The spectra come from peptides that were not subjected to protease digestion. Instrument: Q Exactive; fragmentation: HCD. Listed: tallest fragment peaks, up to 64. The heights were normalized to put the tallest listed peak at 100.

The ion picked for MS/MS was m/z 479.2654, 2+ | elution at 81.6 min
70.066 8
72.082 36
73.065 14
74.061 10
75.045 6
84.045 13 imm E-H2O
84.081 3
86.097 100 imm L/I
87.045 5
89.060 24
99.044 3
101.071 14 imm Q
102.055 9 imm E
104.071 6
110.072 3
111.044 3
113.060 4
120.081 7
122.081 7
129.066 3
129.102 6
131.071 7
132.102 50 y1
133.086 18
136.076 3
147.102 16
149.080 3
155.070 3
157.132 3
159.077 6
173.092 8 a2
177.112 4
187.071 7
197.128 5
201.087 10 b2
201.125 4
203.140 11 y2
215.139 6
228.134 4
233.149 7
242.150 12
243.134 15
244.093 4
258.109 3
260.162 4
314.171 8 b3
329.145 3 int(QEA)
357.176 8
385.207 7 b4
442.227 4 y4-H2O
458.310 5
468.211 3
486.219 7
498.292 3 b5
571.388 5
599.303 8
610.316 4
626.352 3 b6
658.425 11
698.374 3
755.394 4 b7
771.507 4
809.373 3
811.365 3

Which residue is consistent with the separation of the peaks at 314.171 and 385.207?
The residue matching the gap of 71.036 is alanine (A), residue mass 71.037.

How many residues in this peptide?
9 amino acid residues.

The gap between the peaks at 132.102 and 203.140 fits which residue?
Gap 71.038: alanine (A), residue mass 71.037.

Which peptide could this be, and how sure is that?
AELALQEAI - 0.98

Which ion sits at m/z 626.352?
That's b6 at m/z 626.352, in other words the first 6 residues (AELALQ), charge 1+.

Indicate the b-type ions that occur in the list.
b2, b3, b4, b5, b6 and b7.